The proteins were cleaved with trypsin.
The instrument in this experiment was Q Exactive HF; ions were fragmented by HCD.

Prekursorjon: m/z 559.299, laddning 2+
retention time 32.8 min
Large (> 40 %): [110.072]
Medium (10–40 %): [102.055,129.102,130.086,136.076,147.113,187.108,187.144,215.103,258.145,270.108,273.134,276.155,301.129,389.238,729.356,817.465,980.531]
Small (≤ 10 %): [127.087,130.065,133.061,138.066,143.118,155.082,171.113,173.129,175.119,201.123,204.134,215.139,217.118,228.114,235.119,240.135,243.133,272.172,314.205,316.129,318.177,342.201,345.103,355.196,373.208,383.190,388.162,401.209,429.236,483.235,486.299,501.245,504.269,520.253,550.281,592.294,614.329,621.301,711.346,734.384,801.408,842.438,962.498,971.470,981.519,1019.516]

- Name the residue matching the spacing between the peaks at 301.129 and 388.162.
  The peaks are 87.033 apart, matching serine (S) with residue mass 87.032.

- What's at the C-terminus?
  Lysine (K).

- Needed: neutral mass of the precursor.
  Take the m/z, subtract 1.00728, multiply what remains by 2, and you get 1116.583 Da.

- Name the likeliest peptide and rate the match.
  HYSLLDIEK, confident, 99%

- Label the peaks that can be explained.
  Imm-E (102.055), Imm-H (110.072), y1-18 (129.102), y1-17 (130.086), Imm-Y (136.076), y1 (147.113), int(SL-28) (173.129), int(SL) (201.123), int(IE-28) (215.139), int(IE) (243.133), y2-18 (258.145), a2 (273.134), y2 (276.155), b2 (301.129), int(SLL) (314.205), int(LLD) (342.201), b3 (388.162), y3 (389.238), int(SLLD) (429.236), b4-18 (483.235), b4 (501.245), y4 (504.269), b5 (614.329), b6-18 (711.346), b6 (729.356), y7 (817.465), b7 (842.438), y8 (980.531)

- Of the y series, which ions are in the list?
  y1, y2, y3, y4, y7 and y8.